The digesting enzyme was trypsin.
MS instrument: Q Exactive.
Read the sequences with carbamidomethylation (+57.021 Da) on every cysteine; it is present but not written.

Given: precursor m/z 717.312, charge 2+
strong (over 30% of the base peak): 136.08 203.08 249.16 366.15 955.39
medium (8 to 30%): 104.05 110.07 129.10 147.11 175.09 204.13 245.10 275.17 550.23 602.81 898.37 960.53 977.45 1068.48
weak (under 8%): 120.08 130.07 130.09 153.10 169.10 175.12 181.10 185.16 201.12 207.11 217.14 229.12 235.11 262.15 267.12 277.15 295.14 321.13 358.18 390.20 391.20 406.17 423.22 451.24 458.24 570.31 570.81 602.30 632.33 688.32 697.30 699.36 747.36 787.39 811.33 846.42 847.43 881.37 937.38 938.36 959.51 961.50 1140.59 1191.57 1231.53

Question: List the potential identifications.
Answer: MAYIGSNFCDAGK
ID confidence: almost certain, 99%

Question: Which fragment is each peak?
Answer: 104.05 is immonium M; 120.08 is immonium F; 129.10 is y(1)-H2O; 130.09 is y(1)-NH3; 136.08 is immonium Y; 147.11 is y(1); 175.09 is a(2); 203.08 is b(2); 204.13 is y(2); 207.11 is int(AY-CO); 235.11 is int(AY); 249.16 is int(YI-CO); 275.17 is y(3); 277.15 is int(YI); 366.15 is b(3); 390.20 is y(4); 406.17 is y(7)++; 550.23 is y(5); 697.30 is y(6); 898.37 is y(8); 937.38 is y(9)-H2O; 938.36 is y(9)-NH3; 955.39 is y(9); 1068.48 is y(10); 1231.53 is y(11)

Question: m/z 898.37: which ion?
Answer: The peak at m/z 898.37 comes from y(8), that is, the last 8 residues (SNFCDAGK), charge 1+.